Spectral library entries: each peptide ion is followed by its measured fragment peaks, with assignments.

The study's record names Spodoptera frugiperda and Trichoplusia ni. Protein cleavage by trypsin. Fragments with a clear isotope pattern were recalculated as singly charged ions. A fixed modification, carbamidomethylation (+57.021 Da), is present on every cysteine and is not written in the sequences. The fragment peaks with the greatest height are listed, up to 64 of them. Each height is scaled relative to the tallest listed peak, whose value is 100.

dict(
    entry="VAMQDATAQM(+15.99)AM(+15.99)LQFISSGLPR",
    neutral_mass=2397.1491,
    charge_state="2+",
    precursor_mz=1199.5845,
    data=[(143.118, 11, "a2"), (149.074, 10), (171.113, 23, "b2"), (175.119, 24, "y1"), (203.085, 8, "internal AM"), (226.118, 8), (228.134, 9), (244.093, 22, "internal QD"), (255.146, 24, "y2-NH3"), (257.132, 11), (260.106, 25, "internal MQ"), (270.108, 8), (272.172, 89, "y2"), (286.138, 11), (302.151, 7, "b3"), (315.130, 13, "internal QDA"), (319.179, 8), (331.145, 13, "internal AMQ"), (333.188, 7), (339.203, 8), (341.146, 10), (357.177, 8), (375.133, 29, "internal MQD"), (381.139, 7), (385.256, 7, "y3"), (397.171, 7), (398.168, 7), (442.278, 25, "y4"), (446.169, 17, "internal AMQD"), (468.206, 8), (529.311, 28, "y5"), (545.240, 9, "b5"), (571.254, 11), (600.240, 9), (616.342, 100, "y6"), (647.312, 23), (654.290, 9), (699.311, 10, "b7-H2O"), (729.427, 37, "y7"), (746.388, 10), (838.393, 11), (876.494, 57, "y8"), (916.489, 15), (987.524, 19, "y9-NH3"), (1004.552, 39, "y9"), (1058.562, 11), (1117.639, 36, "y10"), (1264.678, 10, "y11"), (1269.652, 8), (1271.711, 40, "y12-CH4SO"), (1335.708, 18, "y12"), (1354.749, 29), (1418.745, 23, "y13-CH4SO"), (1465.780, 10), (1479.791, 76), (1481.792, 46), (1529.778, 8), (1543.791, 30), (1546.802, 27, "y14-CH4SO"), (1553.843, 27), (1617.837, 22, "y15-CH4SO"), (1654.892, 21), (1681.850, 7, "y15"), (1718.888, 14, "y16-CH4SO")]
)
Posterior probability: 0.99

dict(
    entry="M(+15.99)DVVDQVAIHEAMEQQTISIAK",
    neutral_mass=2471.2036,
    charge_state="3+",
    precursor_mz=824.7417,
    data=[(110.072, 27, "imm(H)"), (120.081, 4), (127.087, 5), (129.102, 14, "y1-H2O"), (130.086, 8, "y1-NH3"), (136.076, 8), (147.113, 17, "y1"), (171.149, 4), (181.061, 4), (191.085, 6), (199.071, 21, "b2-CH4SO"), (200.139, 9, "y2-H2O"), (201.124, 6, "y2-NH3"), (212.103, 4), (215.103, 5, "internal DV"), (217.064, 18), (218.150, 27, "y2"), (228.134, 5, "internal QV"), (235.075, 4, "a2"), (240.098, 3), (244.093, 14, "internal DQ"), (245.059, 9, "b2-H2O"), (263.069, 100, "b2"), (267.109, 8, "internal HE"), (270.109, 15), (270.145, 19), (280.131, 10), (298.140, 28, "b3-CH4SO"), (322.187, 4, "internal AIH"), (324.154, 4), (331.234, 9, "y3"), (334.142, 14, "a3"), (343.161, 23, "internal VDQ"), (344.127, 6, "b3-H2O"), (362.138, 90, "b3"), (414.197, 16, "internal DQVA"), (418.266, 28, "y4"), (442.233, 5), (451.236, 4), (461.208, 4, "b4"), (499.298, 5), (513.268, 6), (522.265, 5), (531.351, 5, "y5"), (632.398, 7, "y6"), (760.458, 4, "y7"), (763.410, 3), (782.353, 4), (793.383, 4), (864.420, 5), (892.454, 4), (963.490, 4), (1017.560, 6, "y9"), (1137.513, 4), (1148.598, 6, "y10"), (1219.634, 12, "y11"), (1223.569, 3), (1348.677, 11, "y12"), (1481.669, 4), (1485.734, 31, "y13"), (1669.854, 7, "y15"), (1879.960, 6, "y17-NH3"), (2013.011, 6), (2111.080, 9, "y19")]
)
Posterior probability: 0.99